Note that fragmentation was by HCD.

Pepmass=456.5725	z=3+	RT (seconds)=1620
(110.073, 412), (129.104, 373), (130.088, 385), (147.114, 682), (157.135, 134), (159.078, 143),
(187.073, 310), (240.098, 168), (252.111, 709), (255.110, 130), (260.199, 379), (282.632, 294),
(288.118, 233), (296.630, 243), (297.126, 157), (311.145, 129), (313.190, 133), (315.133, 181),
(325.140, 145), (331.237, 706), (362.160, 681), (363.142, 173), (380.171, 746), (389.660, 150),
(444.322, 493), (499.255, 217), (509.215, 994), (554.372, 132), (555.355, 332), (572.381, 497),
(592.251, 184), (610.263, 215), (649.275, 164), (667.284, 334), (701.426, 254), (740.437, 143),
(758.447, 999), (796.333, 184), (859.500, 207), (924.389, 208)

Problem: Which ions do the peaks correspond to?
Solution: [(110.073, "immonium H"), (129.104, "y1-H2O"), (130.088, "y1-NH3"), (147.114, "y1"), (159.078, "internal TG"), (187.073, "internal GE"), (252.111, "b2"), (255.110, "b4(2+)"), (260.199, "y2"), (296.630, "b5-H2O(2+)"), (313.190, "internal QIA"), (315.133, "internal GEQ"), (325.140, "b6-H2O(2+)"), (331.237, "y3"), (362.160, "b3-H2O"), (363.142, "b3-NH3"), (380.171, "b3"), (389.660, "b7-H2O(2+)"), (444.322, "y4"), (509.215, "b4"), (555.355, "y5-NH3"), (572.381, "y5"), (592.251, "b5-H2O"), (610.263, "b5"), (649.275, "b6-H2O"), (667.284, "b6"), (701.426, "y6"), (740.437, "y7-H2O"), (758.447, "y7"), (796.333, "b7"), (859.500, "y8"), (924.389, "b8")]

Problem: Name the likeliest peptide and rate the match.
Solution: HNQETGEQIAIK (99%)

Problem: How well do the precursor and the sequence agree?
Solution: Theoretical m/z = 456.5686, thus error = +8.5 ppm.

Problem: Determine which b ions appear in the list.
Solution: b2, b3, b4, b5, b6, b7 and b8.

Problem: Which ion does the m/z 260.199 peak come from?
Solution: The identity of the m/z 260.199 peak is y2: the last 2 residues (IK), charge 1+.